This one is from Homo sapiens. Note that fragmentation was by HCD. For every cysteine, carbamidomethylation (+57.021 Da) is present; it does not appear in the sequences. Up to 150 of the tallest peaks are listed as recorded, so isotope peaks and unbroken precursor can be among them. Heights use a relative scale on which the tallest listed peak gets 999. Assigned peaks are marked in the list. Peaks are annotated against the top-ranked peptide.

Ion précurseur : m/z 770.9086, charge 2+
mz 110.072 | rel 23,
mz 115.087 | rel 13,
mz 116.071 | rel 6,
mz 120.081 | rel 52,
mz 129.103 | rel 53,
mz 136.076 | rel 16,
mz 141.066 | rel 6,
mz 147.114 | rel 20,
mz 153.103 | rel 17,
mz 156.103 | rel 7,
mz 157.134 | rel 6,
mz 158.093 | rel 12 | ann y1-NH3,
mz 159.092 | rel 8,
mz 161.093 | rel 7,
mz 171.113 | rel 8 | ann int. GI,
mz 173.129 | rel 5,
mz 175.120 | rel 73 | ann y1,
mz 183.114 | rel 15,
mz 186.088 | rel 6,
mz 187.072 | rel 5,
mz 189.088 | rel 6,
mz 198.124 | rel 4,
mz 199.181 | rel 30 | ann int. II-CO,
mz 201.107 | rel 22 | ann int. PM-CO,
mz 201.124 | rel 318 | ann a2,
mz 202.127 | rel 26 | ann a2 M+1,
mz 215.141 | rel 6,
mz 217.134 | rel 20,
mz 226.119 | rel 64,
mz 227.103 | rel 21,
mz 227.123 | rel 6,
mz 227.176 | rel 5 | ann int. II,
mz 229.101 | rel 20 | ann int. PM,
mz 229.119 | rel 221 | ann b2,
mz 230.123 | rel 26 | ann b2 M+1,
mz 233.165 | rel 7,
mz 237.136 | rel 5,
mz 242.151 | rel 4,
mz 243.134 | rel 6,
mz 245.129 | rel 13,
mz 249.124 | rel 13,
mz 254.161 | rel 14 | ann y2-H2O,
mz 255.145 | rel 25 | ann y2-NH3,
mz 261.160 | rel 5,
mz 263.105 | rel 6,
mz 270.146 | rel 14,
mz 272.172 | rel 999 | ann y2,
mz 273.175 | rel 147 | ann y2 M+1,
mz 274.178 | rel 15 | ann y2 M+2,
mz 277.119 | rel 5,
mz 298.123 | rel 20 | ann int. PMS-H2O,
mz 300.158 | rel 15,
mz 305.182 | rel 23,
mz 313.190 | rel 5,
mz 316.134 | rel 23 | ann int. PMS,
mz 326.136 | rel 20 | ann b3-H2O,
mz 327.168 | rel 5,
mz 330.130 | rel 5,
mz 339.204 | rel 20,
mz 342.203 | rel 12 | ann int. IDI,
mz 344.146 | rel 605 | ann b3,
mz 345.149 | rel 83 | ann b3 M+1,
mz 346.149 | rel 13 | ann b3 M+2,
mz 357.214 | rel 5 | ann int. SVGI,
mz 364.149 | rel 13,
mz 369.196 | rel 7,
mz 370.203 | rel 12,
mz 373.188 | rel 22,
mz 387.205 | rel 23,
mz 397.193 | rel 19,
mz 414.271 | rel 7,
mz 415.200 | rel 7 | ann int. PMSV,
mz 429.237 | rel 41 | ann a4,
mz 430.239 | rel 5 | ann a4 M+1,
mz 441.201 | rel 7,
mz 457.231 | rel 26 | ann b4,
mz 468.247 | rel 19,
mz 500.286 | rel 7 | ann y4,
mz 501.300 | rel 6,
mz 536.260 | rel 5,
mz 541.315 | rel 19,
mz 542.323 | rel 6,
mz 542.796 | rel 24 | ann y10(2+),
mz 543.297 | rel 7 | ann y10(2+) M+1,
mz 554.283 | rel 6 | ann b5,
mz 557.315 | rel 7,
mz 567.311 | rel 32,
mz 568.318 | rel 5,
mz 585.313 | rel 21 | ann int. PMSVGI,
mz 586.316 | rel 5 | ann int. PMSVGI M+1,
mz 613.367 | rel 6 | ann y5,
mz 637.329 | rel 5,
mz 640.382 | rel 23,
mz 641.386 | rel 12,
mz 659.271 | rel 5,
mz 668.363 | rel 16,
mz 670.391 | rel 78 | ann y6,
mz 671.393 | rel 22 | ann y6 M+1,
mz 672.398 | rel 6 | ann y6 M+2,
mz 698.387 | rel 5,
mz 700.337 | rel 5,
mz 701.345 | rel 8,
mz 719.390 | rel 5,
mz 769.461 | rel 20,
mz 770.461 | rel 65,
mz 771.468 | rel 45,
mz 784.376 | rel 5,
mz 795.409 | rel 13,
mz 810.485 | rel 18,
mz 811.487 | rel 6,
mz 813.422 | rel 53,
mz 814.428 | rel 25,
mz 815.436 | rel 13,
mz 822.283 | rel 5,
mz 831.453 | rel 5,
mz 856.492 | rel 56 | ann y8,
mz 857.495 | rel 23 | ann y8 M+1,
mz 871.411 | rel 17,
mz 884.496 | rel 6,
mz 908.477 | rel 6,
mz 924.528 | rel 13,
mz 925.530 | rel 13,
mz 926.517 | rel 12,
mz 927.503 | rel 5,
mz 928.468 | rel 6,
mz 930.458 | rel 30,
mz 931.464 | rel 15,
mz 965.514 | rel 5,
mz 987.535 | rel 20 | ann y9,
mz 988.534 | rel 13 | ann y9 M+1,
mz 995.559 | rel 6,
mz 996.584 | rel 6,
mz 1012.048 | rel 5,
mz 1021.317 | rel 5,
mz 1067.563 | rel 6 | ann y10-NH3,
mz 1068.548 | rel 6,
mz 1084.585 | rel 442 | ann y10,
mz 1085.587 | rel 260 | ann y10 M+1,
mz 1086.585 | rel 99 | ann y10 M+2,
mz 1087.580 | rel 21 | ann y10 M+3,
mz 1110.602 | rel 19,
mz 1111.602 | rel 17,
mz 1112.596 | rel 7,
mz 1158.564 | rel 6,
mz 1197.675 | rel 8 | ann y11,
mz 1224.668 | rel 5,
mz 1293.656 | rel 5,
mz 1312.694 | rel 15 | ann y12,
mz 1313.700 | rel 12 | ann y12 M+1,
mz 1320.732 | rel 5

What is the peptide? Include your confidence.
DIDIPMSVGIIDPR
Est. probability: 99%

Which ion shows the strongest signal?
The m/z 272.172 peak is y2, meaning the last 2 residues (PR), charge 1+.